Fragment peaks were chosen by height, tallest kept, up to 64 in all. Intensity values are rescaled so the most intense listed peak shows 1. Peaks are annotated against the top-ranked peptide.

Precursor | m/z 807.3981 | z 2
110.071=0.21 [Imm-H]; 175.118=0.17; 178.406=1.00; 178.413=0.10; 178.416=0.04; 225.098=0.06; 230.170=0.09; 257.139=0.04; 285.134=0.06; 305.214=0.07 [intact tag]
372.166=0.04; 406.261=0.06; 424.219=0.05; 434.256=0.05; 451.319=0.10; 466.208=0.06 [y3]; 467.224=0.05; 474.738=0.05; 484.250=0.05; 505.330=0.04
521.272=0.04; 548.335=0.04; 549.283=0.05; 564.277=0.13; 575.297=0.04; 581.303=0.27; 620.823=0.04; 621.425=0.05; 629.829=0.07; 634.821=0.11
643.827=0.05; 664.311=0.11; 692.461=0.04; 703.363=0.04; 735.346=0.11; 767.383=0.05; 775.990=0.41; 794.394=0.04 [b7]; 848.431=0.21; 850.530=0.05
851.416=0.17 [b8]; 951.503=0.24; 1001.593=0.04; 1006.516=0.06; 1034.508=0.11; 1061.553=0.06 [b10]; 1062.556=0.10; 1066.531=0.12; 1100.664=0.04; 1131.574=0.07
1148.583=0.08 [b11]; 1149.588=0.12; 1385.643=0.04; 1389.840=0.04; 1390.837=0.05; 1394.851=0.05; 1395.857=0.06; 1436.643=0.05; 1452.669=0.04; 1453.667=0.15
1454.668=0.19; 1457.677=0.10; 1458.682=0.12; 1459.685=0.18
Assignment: [TMTpro]-SSGGSGGGPLSHFY
Posterior probability: 0.70
Observed mass: 1612.782 Da

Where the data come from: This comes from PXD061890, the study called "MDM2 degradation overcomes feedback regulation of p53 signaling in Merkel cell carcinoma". The origin of the sample is Homo sapiens. Enzymatic digestion was performed using trypsin. Fragmentation by HCD; spectra measured on Orbitrap Fusion Lumos.